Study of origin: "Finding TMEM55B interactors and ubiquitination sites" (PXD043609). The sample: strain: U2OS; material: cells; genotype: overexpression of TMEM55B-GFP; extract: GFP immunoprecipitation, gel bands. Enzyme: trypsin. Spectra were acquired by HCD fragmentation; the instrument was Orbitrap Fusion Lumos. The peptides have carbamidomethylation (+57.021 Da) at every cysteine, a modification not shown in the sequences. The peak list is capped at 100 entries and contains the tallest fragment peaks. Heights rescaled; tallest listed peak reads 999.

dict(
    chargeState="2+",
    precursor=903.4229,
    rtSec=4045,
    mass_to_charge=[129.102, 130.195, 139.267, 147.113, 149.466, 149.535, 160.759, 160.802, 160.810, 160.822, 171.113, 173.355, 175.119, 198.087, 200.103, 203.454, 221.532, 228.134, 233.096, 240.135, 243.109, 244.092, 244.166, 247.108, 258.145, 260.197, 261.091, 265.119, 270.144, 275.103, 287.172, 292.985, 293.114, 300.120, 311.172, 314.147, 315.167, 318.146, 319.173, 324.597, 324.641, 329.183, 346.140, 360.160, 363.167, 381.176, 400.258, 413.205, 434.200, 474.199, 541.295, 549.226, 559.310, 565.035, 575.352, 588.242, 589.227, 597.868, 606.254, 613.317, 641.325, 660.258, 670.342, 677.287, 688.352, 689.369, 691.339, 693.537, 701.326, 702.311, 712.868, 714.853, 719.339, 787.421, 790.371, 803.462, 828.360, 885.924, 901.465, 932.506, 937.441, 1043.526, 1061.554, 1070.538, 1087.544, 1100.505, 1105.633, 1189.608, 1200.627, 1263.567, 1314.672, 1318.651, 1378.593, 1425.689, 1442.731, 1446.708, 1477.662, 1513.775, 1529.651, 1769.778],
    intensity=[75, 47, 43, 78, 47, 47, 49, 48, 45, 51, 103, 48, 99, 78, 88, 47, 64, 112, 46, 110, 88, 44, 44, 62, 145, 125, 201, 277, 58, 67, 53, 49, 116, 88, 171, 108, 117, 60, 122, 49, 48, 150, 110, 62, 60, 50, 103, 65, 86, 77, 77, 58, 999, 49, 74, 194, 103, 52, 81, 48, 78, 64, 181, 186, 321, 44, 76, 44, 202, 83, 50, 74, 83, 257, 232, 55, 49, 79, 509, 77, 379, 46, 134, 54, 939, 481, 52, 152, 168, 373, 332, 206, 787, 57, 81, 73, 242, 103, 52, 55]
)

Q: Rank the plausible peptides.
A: LGSAVDYYFIQDDGSR
Probability correct: 99%
Not ruled out: none

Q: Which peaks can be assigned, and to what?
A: y1 at 175.119, y3 at 319.173, y4 at 434.200, y5 at 549.226, y6 at 677.287, y7 at 790.371, y8 at 937.441, y9 at 1100.505, y10 at 1263.567, y11 at 1378.593, y12 at 1477.662, b2 at 171.113, b3 at 258.145, b4 at 329.183, y6-NH3 at 660.258, b3-H2O at 240.135, b4-H2O at 311.172, int GSAV at 315.167, int DYYF at 589.227

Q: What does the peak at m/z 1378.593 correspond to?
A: The ion y11 accounts for m/z 1378.593: the last 11 residues (DYYFIQDDGSR), charge 1+.